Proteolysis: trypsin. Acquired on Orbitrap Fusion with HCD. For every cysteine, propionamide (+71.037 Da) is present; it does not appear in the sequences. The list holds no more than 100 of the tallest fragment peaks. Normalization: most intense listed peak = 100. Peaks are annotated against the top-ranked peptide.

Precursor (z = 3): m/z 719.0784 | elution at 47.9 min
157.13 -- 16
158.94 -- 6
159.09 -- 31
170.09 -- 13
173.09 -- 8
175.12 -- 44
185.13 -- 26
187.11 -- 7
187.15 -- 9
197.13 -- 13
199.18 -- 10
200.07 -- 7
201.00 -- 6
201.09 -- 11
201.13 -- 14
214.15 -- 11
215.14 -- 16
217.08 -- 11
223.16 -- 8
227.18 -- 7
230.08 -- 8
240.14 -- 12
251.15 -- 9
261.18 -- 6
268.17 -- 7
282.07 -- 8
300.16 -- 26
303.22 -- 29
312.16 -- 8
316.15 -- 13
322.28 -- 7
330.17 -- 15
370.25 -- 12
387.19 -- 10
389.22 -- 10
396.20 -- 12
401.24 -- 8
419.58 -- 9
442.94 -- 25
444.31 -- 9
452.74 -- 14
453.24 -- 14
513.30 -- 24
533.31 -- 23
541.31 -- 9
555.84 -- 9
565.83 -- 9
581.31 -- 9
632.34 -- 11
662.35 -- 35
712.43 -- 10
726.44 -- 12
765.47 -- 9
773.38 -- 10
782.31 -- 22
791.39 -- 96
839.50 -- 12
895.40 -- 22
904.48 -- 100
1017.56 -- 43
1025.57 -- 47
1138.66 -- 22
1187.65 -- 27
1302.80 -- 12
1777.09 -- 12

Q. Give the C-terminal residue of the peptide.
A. Arginine (R)

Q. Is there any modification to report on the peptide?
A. The answer is no.

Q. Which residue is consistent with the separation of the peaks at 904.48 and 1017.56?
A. Peak-to-peak difference 113.08; matches leucine or isoleucine (L/I), residue mass 113.08.

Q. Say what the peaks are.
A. 175.12 y1 +R | 303.22 y2 +K | 533.31 y4 +TE | 662.35 y5 +E | 791.39 y6 +E | 396.20 y6^2 | 904.48 y7 +I | 452.74 y7^2 | 1017.56 y8 +L | 565.83 y9^2 +L | 1187.65 y10 +G | 185.13 b2 +LA | 300.16 b3 +D | 1025.57 b9 | 513.30 b9^2 | 1138.66 b10 +L | 773.38 y6-H2O | 387.19 y6-H2O^2 | 157.13 a2 | 199.18 int(LL-CO) | 227.18 int(LL) | 370.25 int(LKQ) | 159.09 imm W | 453.24 y7^2 isotope

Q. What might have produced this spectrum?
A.
- LADLKQLWGLLIEETEKR (prob. 99%)

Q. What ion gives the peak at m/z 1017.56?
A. m/z: 1017.56 | Ion: y8 | Description: the last 8 residues (LIEETEKR), charge 1+